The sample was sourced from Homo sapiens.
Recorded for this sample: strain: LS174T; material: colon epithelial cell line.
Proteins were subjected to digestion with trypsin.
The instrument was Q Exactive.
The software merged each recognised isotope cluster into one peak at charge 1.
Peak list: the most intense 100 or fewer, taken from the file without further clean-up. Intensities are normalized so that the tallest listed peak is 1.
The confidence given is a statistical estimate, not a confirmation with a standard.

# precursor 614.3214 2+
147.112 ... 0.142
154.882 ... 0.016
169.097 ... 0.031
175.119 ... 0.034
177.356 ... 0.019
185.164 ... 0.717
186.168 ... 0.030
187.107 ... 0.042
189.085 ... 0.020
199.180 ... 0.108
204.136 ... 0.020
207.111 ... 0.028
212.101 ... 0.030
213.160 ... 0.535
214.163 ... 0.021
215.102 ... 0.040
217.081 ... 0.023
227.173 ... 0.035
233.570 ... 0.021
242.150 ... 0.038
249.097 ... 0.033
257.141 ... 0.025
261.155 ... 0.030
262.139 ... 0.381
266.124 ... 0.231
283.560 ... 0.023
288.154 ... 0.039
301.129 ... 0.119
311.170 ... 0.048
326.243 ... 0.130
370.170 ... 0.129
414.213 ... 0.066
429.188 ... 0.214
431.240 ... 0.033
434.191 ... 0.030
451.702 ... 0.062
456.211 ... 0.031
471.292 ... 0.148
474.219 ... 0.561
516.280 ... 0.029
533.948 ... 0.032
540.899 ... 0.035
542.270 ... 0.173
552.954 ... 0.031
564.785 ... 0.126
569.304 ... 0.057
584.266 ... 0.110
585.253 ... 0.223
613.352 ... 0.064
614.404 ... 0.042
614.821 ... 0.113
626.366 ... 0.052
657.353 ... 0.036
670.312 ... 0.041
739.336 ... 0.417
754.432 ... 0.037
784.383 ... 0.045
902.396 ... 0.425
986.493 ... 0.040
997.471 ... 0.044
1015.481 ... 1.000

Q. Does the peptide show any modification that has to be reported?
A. No reportable modification.

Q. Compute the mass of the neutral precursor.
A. 1226.628 Da, i.e. (m/z − 1.00728) × 2.

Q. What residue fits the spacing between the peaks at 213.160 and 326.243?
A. Gap of 113.083 observed, consistent with residue mass 113.084 for leucine or isoleucine (L/I).

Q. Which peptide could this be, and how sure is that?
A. VILYHQPDDK
How sure: 99%

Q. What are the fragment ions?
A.
y(1) 147.112
a(2) 185.164
a(2) 13C 186.168
internal IL-CO 199.180
b(2) 213.160
b(2) 13C 214.163
internal IL 227.173
y(2) 262.139
internal HQ 266.124
internal YH 301.129
b(3) 326.243
y(6)^2 370.170
internal LYH 414.213
internal YHQ 429.188
y(7)^2 451.702
y(4)-H2O 456.211
b(4)-H2O 471.292
y(4) 474.219
internal LYHQ 542.270
y(9)^2 564.785
y(5)-H2O 584.266
y(5)-NH3 585.253
b(5) 626.366
y(6) 739.336
b(6) 754.432
y(7) 902.396
y(8)-H2O 997.471
y(8) 1015.481

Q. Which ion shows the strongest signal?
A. m/z 1015.481 is due to y(8), that is, the last 8 residues (LYHQPDDK), charge 1+.